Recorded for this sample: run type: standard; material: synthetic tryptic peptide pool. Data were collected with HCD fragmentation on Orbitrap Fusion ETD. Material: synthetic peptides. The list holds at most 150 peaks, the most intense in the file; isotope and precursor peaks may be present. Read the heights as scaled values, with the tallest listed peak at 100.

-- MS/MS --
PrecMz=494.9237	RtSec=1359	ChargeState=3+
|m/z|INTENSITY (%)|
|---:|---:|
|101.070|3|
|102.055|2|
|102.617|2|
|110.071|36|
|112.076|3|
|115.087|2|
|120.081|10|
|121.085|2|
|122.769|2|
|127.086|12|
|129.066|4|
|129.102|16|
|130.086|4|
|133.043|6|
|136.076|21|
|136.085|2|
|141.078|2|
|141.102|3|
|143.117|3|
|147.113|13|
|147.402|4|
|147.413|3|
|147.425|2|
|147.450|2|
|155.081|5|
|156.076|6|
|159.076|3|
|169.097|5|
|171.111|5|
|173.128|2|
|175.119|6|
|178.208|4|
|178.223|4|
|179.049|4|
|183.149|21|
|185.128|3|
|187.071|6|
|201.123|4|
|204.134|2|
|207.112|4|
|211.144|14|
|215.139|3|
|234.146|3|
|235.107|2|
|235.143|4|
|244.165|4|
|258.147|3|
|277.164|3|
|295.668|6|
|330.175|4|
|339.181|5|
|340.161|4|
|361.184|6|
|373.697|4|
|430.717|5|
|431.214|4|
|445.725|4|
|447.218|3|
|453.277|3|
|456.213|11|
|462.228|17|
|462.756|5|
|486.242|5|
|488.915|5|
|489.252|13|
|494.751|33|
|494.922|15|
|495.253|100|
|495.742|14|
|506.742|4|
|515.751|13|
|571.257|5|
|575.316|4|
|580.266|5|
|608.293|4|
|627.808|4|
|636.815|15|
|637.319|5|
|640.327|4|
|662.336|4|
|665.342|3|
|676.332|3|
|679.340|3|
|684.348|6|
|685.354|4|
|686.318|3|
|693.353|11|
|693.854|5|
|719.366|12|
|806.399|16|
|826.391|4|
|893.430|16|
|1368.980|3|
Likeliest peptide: PLIEHSSGSLTGER
Posterior probability: 0.99
Mass error: +1.2 ppm
Share of listed intensity explained: 44%
Backbone bonds with an ion: 12 of 13
Measured neutral mass: 1481.749 Da
Termini: one end was not made by the enzyme
Order taken from the database: G12-E13
Fragment assignments:
- immonium H, 110.071
- a2, 183.149
- y4, 462.228
- y8, 806.399
- y9, 893.430
- parent(3+), 494.922
- y12(2+), 636.815
- b2, 211.144
- y10(2+), 515.751
- parent-NH3(3+), 489.252
- y7, 719.366
- y13(2+), 693.353
- y3, 361.184
- b5(2+), 295.668
- y1, 175.119
- y13-H2O(2+), 684.348
- int(GE), 187.071
- y13(2+) M+1, 693.854
- y11(2+), 580.266
- y11-H2O(2+), 571.257
- b6(2+), 339.181
- parent-H2O(3+), 488.915
- y12(2+) M+1, 637.319
- y12-H2O(2+), 627.808
- y10-H2O(2+), 506.742
- y5, 575.316
- y6, 662.336
- int(SL), 201.123
- b9-H2O(2+), 445.725
- b7-H2O(2+), 373.697
- b6-H2O(2+), 330.175
- b4, 453.277
- int(LT), 215.139
- int(GSL), 258.147
- int(TG), 159.076
- y9(2+), 447.218
- immonium E, 102.055
- int(SL-CO), 173.128